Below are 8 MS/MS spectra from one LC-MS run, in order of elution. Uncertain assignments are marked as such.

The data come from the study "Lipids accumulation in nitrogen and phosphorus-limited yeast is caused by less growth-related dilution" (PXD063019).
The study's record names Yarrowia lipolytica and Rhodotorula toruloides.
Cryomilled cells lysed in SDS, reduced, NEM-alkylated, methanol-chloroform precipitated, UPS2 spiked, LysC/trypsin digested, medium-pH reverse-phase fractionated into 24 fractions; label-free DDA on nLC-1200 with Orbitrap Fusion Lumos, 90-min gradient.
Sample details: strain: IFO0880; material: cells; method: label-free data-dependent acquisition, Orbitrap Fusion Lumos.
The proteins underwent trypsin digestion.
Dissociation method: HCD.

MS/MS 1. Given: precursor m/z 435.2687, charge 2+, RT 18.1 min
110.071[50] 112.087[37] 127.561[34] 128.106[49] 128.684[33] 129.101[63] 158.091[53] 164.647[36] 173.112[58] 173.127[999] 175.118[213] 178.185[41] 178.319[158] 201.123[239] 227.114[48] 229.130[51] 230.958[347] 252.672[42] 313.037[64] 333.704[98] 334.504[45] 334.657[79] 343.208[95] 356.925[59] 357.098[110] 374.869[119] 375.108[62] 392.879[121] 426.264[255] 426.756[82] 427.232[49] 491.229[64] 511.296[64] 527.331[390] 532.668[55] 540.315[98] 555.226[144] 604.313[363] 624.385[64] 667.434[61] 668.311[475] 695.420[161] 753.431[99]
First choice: SVRALPAR, 0.50
Labelled peaks:
110.071[50] [none] 112.087[37] [imm R-NH3] 127.561[34] [none] 128.106[49] [none] 128.684[33] [none] 129.101[63] [none] 158.091[53] [y1-NH3+] 164.647[36] [none] 173.112[58] [none] 173.127[999] [none] 175.118[213] [y1+] 178.185[41] [none] 178.319[158] [none] 201.123[239] [none] 227.114[48] [none] 229.130[51] [y2-NH3+] 230.958[347] [none] 252.672[42] [none] 313.037[64] [none] 333.704[98] [y6-NH3++] 334.504[45] [none] 334.657[79] [none] 343.208[95] [b3+] 356.925[59] [none] 357.098[110] [none] 374.869[119] [none] 375.108[62] [none] 392.879[121] [none] 426.264[255] [parent-H2O++] 426.756[82] [parent-NH3++] 427.232[49] [none] 491.229[64] [none] 511.296[64] [none] 527.331[390] [b5+] 532.668[55] [none] 540.315[98] [none] 555.226[144] [none] 604.313[363] [none] 624.385[64] [b6+] 667.434[61] [none] 668.311[475] [none] 695.420[161] [b7+] 753.431[99] [none]

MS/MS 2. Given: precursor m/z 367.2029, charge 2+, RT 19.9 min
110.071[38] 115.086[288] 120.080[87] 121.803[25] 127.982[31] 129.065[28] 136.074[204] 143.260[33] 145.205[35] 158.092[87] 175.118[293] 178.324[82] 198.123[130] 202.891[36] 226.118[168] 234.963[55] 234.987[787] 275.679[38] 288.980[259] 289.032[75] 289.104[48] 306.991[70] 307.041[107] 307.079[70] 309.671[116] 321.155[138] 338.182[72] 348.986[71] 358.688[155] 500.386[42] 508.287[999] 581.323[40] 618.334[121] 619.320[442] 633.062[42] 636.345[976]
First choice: no confident match

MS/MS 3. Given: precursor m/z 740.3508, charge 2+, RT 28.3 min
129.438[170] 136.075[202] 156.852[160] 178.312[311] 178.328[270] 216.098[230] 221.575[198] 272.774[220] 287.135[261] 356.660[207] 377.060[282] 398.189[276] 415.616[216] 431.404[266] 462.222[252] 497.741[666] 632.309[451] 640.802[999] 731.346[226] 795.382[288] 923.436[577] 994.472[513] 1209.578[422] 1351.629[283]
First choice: none found

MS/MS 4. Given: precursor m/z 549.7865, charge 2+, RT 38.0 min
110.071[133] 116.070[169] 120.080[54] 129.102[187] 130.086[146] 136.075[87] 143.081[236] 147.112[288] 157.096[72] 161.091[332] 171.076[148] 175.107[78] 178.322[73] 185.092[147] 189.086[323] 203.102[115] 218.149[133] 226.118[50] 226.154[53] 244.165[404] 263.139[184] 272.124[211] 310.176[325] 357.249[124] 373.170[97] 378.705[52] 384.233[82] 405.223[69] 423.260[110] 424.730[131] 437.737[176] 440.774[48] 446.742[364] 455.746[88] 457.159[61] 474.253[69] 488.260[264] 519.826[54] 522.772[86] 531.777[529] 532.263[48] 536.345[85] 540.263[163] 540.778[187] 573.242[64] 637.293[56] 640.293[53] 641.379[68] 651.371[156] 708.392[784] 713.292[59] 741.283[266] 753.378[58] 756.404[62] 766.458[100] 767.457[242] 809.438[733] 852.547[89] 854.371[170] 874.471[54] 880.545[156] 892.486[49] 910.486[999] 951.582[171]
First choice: STTTTVFVDK, 0.75
Labelled peaks:
110.071[133] [none] 116.070[169] [none] 120.080[54] [imm F] 129.102[187] [y1-H2O+] 130.086[146] [y1-NH3+] 136.075[87] [none] 143.081[236] [none] 147.112[288] [y1+] 157.096[72] [none] 161.091[332] [a2+] 171.076[148] [b2-H2O+] 175.107[78] [int(TT-CO)] 178.322[73] [none] 185.092[147] [int(TT-H2O)] 189.086[323] [b2+] 203.102[115] [int(TT)] 218.149[133] [none] 226.118[50] [none] 226.154[53] [none] 244.165[404] [none] 263.139[184] [none] 272.124[211] [b3-H2O+] 310.176[325] [none] 357.249[124] [none] 373.170[97] [b4-H2O+] 378.705[52] [none] 384.233[82] [none] 405.223[69] [y7++] 423.260[110] [none] 424.730[131] [none] 437.737[176] [none] 440.774[48] [none] 446.742[364] [y8-H2O++] 455.746[88] [y8++] 457.159[61] [none] 474.253[69] [none] 488.260[264] [none] 519.826[54] [none] 522.772[86] [none] 531.777[529] [none] 532.263[48] [none] 536.345[85] [none] 540.263[163] [none] 540.778[187] [parent-H2O++] 573.242[64] [none] 637.293[56] [none] 640.293[53] [none] 641.379[68] [none] 651.371[156] [none] 708.392[784] [y6+] 713.292[59] [none] 741.283[266] [none] 753.378[58] [none] 756.404[62] [none] 766.458[100] [none] 767.457[242] [none] 809.438[733] [y7+] 852.547[89] [none] 854.371[170] [none] 874.471[54] [none] 880.545[156] [none] 892.486[49] [none] 910.486[999] [y8+] 951.582[171] [none]

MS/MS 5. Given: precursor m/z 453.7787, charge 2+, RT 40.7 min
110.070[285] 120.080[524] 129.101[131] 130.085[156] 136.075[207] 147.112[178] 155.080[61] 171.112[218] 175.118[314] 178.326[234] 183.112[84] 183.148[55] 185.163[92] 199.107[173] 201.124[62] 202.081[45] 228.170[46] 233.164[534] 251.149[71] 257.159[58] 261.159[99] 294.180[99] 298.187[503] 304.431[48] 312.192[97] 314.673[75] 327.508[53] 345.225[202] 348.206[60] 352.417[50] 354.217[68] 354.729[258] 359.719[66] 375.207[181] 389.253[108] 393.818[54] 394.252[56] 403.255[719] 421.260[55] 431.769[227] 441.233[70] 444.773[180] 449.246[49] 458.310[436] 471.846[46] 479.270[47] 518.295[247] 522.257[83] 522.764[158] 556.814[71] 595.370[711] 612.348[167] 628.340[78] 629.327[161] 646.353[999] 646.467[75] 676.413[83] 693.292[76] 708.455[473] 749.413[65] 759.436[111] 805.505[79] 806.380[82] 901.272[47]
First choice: no reliable match

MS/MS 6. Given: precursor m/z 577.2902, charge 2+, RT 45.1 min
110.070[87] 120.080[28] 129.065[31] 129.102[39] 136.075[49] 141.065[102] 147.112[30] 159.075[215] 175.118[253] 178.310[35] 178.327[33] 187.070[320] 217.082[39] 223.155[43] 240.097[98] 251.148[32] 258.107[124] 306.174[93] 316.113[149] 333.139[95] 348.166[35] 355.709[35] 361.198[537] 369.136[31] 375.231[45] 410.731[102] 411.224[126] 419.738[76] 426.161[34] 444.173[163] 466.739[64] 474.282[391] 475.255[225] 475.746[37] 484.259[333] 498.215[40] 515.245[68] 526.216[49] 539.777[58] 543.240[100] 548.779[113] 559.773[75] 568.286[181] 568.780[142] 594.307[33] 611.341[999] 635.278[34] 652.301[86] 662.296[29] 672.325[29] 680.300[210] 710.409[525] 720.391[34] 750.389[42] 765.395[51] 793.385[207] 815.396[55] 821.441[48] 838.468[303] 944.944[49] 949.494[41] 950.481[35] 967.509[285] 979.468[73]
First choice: unknown

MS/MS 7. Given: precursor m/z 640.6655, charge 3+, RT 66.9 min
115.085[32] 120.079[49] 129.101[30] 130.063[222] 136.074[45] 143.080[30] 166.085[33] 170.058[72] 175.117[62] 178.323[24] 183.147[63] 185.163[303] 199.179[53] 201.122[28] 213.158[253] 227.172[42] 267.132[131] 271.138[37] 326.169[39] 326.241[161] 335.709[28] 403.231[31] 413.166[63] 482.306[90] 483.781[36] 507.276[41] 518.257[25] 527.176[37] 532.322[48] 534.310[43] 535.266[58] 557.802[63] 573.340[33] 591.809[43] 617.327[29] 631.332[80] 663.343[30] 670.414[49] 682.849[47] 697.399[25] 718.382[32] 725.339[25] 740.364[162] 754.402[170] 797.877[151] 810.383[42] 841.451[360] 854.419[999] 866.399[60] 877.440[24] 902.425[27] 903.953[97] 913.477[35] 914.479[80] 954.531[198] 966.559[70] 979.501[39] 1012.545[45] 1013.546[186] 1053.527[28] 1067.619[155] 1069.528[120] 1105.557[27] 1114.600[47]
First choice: LVLDDRPTEYGEPFLR, 0.98
Matched intensity: 42%
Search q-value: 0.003
Labelled peaks:
115.085[32] [none] 120.079[49] [imm F] 129.101[30] [none] 130.063[222] [none] 136.074[45] [imm Y] 143.080[30] [none] 166.085[33] [none] 170.058[72] [none] 175.117[62] [y1+] 178.323[24] [none] 183.147[63] [none] 185.163[303] [a2+] 199.179[53] [none] 201.122[28] [none] 213.158[253] [b2+] 227.172[42] [none] 267.132[131] [none] 271.138[37] [none] 326.169[39] [none] 326.241[161] [b3+] 335.709[28] [none] 403.231[31] [none] 413.166[63] [none] 482.306[90] [none] 483.781[36] [none] 507.276[41] [none] 518.257[25] [none] 527.176[37] [none] 532.322[48] [y4+] 534.310[43] [none] 535.266[58] [none] 557.802[63] [none] 573.340[33] [none] 591.809[43] [none] 617.327[29] [none] 631.332[80] [none] 663.343[30] [none] 670.414[49] [none] 682.849[47] [y11++] 697.399[25] [none] 718.382[32] [y6+] 725.339[25] [none] 740.364[162] [y12++] 754.402[170] [none] 797.877[151] [y13++] 810.383[42] [none] 841.451[360] [none] 854.419[999] [y14++] 866.399[60] [none] 877.440[24] [none] 902.425[27] [none] 903.953[97] [y15++] 913.477[35] [none] 914.479[80] [none] 954.531[198] [none] 966.559[70] [none] 979.501[39] [none] 1012.545[45] [none] 1013.546[186] [none] 1053.527[28] [none] 1067.619[155] [none] 1069.528[120] [none] 1105.557[27] [none] 1114.600[47] [none]

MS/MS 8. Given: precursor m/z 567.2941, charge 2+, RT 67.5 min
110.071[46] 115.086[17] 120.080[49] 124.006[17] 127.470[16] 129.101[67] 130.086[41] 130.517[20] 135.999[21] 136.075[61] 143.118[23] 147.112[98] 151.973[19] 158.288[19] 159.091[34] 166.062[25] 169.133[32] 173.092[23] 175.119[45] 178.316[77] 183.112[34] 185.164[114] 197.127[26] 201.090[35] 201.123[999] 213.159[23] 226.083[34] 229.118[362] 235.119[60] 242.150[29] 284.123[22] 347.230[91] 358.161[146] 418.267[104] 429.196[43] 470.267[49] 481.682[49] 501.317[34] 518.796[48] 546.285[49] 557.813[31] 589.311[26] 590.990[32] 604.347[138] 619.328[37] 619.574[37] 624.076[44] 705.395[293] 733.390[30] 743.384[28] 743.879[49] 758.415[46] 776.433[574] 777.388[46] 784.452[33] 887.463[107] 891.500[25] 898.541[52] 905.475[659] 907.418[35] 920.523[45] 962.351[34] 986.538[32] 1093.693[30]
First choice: DLEATWASLK, 0.99
Matched intensity: 69%
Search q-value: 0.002
Labelled peaks:
110.071[46] [none] 115.086[17] [none] 120.080[49] [none] 124.006[17] [none] 127.470[16] [none] 129.101[67] [y1-H2O+] 130.086[41] [y1-NH3+] 130.517[20] [none] 135.999[21] [none] 136.075[61] [none] 143.118[23] [none] 147.112[98] [y1+] 151.973[19] [none] 158.288[19] [none] 159.091[34] [imm W] 166.062[25] [none] 169.133[32] [none] 173.092[23] [int(AT)] 175.119[45] [none] 178.316[77] [none] 183.112[34] [none] 185.164[114] [none] 197.127[26] [none] 201.090[35] [none] 201.123[999] [a2+] 213.159[23] [none] 226.083[34] [none] 229.118[362] [b2+] 235.119[60] [none] 242.150[29] [none] 284.123[22] [none] 347.230[91] [y3+] 358.161[146] [b3+] 418.267[104] [y4+] 429.196[43] [b4+] 470.267[49] [none] 481.682[49] [none] 501.317[34] [none] 518.796[48] [none] 546.285[49] [none] 557.813[31] [none] 589.311[26] [none] 590.990[32] [none] 604.347[138] [y5+] 619.328[37] [none] 619.574[37] [none] 624.076[44] [none] 705.395[293] [y6+] 733.390[30] [none] 743.384[28] [none] 743.879[49] [none] 758.415[46] [y7-H2O+] 776.433[574] [y7+] 777.388[46] [none] 784.452[33] [none] 887.463[107] [y8-H2O+] 891.500[25] [none] 898.541[52] [none] 905.475[659] [y8+] 907.418[35] [none] 920.523[45] [none] 962.351[34] [none] 986.538[32] [none] 1093.693[30] [none]